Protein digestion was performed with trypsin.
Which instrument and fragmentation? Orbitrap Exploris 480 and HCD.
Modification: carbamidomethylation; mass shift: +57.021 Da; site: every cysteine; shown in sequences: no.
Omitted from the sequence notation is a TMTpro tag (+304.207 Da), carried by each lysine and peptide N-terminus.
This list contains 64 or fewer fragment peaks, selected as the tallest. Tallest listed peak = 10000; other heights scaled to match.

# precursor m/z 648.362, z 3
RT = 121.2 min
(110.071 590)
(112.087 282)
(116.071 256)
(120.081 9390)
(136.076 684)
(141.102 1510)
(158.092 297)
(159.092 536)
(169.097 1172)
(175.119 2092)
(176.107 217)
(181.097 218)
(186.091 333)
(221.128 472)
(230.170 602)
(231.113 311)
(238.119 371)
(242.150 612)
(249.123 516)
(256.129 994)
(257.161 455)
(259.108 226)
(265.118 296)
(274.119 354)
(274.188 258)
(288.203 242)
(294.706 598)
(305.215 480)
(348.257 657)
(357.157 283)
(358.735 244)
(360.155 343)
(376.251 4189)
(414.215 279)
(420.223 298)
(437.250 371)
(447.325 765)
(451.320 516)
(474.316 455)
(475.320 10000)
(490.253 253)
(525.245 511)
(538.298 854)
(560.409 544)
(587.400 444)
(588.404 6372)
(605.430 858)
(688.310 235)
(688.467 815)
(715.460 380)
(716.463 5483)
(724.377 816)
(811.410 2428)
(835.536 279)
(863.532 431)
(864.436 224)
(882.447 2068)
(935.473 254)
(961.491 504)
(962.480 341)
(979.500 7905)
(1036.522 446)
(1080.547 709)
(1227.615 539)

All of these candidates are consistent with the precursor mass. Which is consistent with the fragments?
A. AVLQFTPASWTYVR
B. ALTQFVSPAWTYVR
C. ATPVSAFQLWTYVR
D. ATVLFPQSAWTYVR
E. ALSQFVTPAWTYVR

A = AVLQFTPASWTYVR.

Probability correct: 99%
Fragment annotation: b(2) (475.320); immonium F (120.081); y(8) (979.500); b(3) (588.404); b(4) (716.463); b(1) (376.251); y(6) (811.410); y(1) (175.119); y(7) (882.447); internal-PA-CO (141.102); internal-PA (169.097); internal-PAS (256.129); y(4) (538.298); y(5) (724.377); a(4) (688.467); a(2) (447.325); y(9) (1080.547); immonium Y (136.076); a(1) (348.257); internal-LQ (242.150); a(3) (560.409); y(10) (1227.615); immonium W (159.092); internal-FT (249.123); y(8)-H2O (961.491); tag ion (305.215); internal-FT-CO (221.128); y(2)-NH3 (257.161); b(5) (863.532); y(3) (437.250); internal-PAS-H2O (238.119); internal-SW (274.119); y(8)-NH3 (962.480); internal-FT-H2O (231.113); y(3)-NH3 (420.223); y(1)-NH3 (158.092); internal-TY (265.118); immonium R-NH3 (112.087); a(5) (835.536); y(2) (274.188); y(8) 2+ (490.253); y(7)-H2O (864.436)